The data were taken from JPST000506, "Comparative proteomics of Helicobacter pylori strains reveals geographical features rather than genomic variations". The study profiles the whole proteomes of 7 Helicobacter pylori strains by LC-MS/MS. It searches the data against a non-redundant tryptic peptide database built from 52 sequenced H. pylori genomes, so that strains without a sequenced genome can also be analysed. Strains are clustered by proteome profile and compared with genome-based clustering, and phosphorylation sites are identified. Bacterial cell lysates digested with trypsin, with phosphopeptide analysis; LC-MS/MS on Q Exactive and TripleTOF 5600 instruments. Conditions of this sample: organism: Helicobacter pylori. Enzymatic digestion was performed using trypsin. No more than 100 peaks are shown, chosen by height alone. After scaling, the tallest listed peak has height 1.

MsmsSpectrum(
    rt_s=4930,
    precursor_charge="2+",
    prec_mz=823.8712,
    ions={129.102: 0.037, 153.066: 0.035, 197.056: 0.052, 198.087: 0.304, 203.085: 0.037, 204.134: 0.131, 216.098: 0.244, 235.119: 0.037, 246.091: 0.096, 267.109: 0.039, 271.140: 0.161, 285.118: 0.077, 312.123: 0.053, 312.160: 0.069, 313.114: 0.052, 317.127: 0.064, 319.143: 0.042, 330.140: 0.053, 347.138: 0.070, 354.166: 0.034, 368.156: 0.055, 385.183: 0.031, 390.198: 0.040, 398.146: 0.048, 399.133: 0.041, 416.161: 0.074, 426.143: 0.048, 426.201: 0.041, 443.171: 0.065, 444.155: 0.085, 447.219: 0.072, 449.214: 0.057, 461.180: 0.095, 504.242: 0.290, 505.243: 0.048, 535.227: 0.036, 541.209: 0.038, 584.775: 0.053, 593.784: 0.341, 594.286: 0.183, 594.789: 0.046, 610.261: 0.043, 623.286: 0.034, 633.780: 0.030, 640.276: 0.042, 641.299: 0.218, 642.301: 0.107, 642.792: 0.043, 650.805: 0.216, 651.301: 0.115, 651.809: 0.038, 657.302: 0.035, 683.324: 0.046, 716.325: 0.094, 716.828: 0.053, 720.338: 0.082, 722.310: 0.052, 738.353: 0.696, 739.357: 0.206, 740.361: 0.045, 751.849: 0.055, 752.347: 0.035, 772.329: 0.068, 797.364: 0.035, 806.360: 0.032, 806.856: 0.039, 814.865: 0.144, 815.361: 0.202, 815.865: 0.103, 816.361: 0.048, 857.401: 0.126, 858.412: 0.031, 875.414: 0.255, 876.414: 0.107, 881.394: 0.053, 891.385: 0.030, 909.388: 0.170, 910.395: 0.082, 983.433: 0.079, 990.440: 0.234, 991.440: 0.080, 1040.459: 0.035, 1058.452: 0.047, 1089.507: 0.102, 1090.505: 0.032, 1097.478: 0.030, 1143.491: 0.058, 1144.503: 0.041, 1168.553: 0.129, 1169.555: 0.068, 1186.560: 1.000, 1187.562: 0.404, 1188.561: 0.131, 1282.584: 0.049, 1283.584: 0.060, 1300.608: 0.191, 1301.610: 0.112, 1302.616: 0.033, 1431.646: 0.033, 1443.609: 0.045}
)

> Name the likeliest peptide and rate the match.
* GSAMNPVDHPHGGGEGK (confident, 99%)

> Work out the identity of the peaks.
y1-H2O 129.10; b3-H2O 198.09; int AM 203.09; y2 204.13; b3 216.10; int HP 235.12; int MN 246.09; int AMN 317.13; a4 319.14; b4 347.14; y4 390.20; int NPVD 426.20; b5-H2O 443.17; b5-NH3 444.16; y5 447.22; int PVDH 449.21; b5 461.18; y6 504.24; y6 isotope 505.24; int PHGGGE 535.23; b6-NH3 541.21; y12-H2O++ 584.78; y12++ 593.78; y12++ isotope 594.29; y12++ 2nd isotope 594.79; y7-H2O 623.29; b7-NH3 640.28; y7 641.30; y7 isotope 642.30; y13++ 650.81; y13++ isotope 651.30; b7 657.30; int PVDHPH 683.32; y14++ 716.33; y14++ isotope 716.83; y8-H2O 720.34; b15++ 722.31; y8 738.35; y8 isotope 739.36; y8 2nd isotope 740.36; y15++ 751.85; y15++ isotope 752.35; b8 772.33; precursor-H2O++ 814.87; precursor-NH3++ 815.36; precursor-NH3++ isotope 815.87; precursor-NH3++ 2nd isotope 816.36; y9-H2O 857.40; y9 875.41; y9 isotope 876.41; a9 881.39; b9-H2O 891.39; b9 909.39; b9 isotope 910.40; y10 990.44; y10 isotope 991.44; y11 1089.51; y11 isotope 1090.51; b11 1143.49; b11 isotope 1144.50; y12-H2O 1168.55; y12-H2O isotope 1169.56; y12 1186.56; y12 isotope 1187.56; y12 2nd isotope 1188.56; y13-H2O 1282.58; y13-NH3 1283.58; y13 1300.61; y13 isotope 1301.61; y13 2nd isotope 1302.62; y14 1431.65; b15 1443.61

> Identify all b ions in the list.
b3, b4, b5, b7, b8, b9, b11 and b15.